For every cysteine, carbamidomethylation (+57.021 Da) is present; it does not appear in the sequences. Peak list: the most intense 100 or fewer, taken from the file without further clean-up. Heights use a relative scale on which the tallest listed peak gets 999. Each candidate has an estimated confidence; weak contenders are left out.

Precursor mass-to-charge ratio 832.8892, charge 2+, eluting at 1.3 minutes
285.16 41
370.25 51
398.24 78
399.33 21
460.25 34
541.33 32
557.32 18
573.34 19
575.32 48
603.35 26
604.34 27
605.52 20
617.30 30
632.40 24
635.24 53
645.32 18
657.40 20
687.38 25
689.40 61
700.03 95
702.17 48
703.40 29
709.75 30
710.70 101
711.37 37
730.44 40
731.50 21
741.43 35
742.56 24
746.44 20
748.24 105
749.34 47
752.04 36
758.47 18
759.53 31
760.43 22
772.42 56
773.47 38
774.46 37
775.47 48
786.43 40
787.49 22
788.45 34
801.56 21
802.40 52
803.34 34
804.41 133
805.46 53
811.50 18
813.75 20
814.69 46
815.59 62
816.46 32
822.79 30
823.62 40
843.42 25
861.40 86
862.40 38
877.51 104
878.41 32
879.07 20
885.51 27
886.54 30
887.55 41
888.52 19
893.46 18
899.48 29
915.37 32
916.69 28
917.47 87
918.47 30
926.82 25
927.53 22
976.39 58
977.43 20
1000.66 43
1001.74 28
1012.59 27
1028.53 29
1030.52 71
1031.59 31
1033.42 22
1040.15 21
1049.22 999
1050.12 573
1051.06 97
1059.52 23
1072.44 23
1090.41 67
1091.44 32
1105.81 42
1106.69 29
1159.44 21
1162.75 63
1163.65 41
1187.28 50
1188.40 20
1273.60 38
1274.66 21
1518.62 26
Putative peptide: DEFGGELIDGGPW(diox)LK (confidence 85%); or none of these (confidence 15%)
Molecular formula: C75H109N17O26; Calculated mass: 1663.7730 Da; Bond coverage: 9 of 14; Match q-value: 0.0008; Observed mass: 1663.764 Da; Order not shown by the fragments: D1-E2, G4-E6, P12-L14
Peak annotations: [(460.25, "y3-H2O"), (557.32, "y4-H2O"), (575.32, "y4"), (617.30, "b6-H2O"), (632.40, "y5"), (635.24, "b6"), (689.40, "y6"), (710.70, "y13^2"), (748.24, "b7"), (749.34, "b7 isotope"), (786.43, "y7-H2O"), (787.49, "y7-H2O isotope"), (804.41, "y7"), (805.46, "y7 isotope"), (843.42, "b8-H2O"), (861.40, "b8"), (862.40, "b8 isotope"), (899.48, "y8-H2O"), (917.47, "y8"), (918.47, "y8 isotope"), (976.39, "b9"), (977.43, "b9 isotope"), (1012.59, "y9-H2O"), (1030.52, "y9"), (1031.59, "y9 isotope"), (1033.42, "b10"), (1072.44, "b11-H2O"), (1090.41, "b11"), (1091.44, "b11 isotope"), (1273.60, "y12"), (1274.66, "y12 isotope"), (1518.62, "b14")]

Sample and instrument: Enzymatic digestion was performed using trypsin. Mass spectrometer: LTQ Orbitrap Velos. MS2 resolution: low (0.5 m/z tolerance).